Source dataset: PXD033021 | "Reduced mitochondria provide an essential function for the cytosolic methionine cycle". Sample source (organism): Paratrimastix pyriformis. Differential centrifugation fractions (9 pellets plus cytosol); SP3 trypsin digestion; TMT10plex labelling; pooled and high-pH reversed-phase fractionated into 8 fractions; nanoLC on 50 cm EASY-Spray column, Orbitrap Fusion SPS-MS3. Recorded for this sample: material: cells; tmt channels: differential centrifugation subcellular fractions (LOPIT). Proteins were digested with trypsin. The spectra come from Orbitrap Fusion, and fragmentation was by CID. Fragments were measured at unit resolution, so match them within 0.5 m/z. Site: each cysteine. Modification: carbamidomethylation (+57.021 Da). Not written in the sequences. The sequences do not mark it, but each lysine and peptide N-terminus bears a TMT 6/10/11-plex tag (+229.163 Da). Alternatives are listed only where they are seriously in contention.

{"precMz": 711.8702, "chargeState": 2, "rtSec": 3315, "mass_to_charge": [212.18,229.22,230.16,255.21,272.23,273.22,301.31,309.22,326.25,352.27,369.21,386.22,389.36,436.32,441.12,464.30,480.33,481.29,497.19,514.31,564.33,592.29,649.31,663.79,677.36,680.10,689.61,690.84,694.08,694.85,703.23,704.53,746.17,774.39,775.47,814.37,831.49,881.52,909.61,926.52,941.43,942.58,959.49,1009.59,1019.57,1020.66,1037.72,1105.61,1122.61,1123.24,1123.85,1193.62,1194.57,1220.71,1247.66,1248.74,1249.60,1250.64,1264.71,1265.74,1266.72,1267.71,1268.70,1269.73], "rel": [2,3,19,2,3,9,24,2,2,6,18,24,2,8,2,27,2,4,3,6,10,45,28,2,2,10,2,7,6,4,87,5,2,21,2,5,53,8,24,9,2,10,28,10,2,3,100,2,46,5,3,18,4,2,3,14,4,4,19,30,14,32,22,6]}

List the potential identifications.
AYQGPYQPNR, probability 0.99

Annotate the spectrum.
* 272.23 = y2-NH3
* 273.22 = a1
* 301.31 = b1
* 369.21 = y3-NH3
* 386.22 = y3
* 436.32 = a2
* 464.30 = b2
* 497.19 = y4-NH3
* 514.31 = y4
* 564.33 = a3
* 592.29 = b3
* 649.31 = b4
* 677.36 = y5
* 703.23 = parent-H2O++
* 774.39 = y6
* 775.47 = y6 isotope
* 814.37 = y7-NH3
* 831.49 = y7
* 881.52 = a6
* 909.61 = b6
* 941.43 = y8-H2O
* 942.58 = y8-NH3
* 959.49 = y8
* 1009.59 = a7
* 1019.57 = b7-H2O
* 1020.66 = b7-NH3
* 1037.72 = b7
* 1122.61 = y9
* 1248.74 = b9
* 1249.60 = b9 isotope

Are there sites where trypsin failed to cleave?
Missed sites: 0.

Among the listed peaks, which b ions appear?
b1, b2, b3, b4, b6, b7 and b9.

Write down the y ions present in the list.
y3, y4, y5, y6, y7, y8 and y9.

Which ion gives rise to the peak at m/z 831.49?
The annotation at m/z 831.49 is y7, which stands for the last 7 residues (GPYQPNR), charge 1+.